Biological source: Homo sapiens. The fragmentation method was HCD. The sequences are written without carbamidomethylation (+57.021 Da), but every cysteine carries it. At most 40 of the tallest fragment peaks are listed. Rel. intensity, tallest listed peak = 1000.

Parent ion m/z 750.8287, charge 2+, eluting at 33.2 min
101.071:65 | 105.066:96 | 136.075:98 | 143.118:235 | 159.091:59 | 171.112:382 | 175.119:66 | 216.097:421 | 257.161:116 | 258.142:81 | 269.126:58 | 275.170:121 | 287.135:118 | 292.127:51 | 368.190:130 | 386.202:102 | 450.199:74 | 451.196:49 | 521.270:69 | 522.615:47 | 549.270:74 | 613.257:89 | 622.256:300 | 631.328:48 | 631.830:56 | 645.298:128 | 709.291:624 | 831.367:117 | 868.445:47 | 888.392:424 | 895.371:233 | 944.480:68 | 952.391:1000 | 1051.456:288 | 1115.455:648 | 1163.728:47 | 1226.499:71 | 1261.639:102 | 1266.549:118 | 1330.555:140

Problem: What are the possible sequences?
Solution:
  VASQYGWSGNM(ox)ER | high

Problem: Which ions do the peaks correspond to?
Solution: 952.39 y(8) | 1115.46 y(9) | 709.29 y(6) | 888.39 y(8)-CH4SO | 216.10 int SQ | 171.11 b(2) | 622.26 y(5) | 1051.46 y(9)-CH4SO | 143.12 a(2) | 895.37 y(7) | 1330.56 y(11) | 368.19 b(4)-H2O | 645.30 y(6)-CH4SO | 1266.55 y(11)-CH4SO | 287.14 y(2)-NH3 | 831.37 y(7)-CH4SO | 386.20 b(4) | 136.08 immonium Y | 613.26 y(10)-H2O++ | 258.14 b(3) | 450.20 int ASQY | 549.27 b(5) | 521.27 a(5) | 175.12 y(1) | 101.07 immonium Q | 159.09 immonium W | 292.13 int QY | 451.20 y(3)